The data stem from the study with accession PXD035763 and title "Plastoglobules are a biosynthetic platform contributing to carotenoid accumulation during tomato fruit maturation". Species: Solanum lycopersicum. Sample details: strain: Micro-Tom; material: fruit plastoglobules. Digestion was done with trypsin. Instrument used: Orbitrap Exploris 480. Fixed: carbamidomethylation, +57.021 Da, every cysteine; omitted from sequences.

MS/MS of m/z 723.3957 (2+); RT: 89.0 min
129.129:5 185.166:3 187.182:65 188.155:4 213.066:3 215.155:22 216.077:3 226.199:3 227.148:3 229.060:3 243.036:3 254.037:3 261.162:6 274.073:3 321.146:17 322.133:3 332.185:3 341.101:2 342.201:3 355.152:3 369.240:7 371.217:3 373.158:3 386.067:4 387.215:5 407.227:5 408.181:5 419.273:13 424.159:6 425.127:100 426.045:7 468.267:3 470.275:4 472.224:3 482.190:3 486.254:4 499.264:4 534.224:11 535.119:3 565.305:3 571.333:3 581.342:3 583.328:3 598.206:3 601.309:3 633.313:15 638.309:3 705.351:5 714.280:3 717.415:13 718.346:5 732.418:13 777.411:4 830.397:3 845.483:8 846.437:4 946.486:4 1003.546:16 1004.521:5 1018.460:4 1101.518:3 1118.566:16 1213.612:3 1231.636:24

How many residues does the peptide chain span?
Length: 14 residues.

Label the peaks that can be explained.
261.162 y2, 332.185 y3, 633.313 y6, 845.483 y8, 946.486 y9, 1003.546 y10, 1118.566 y11, 1231.636 y12, 601.309 b6, 1101.518 y11-17, 1213.612 y12-18, 583.328 b6-18, 342.201 internal ILD

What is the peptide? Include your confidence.
TILDGTLVVDSANK (prob. 99%)

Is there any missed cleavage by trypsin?
It has none.

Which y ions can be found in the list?
y2, y3, y6, y8, y9, y10, y11 and y12.

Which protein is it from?
Uncharacterized protein (A0A3Q7H2S3), residues 96 to 109.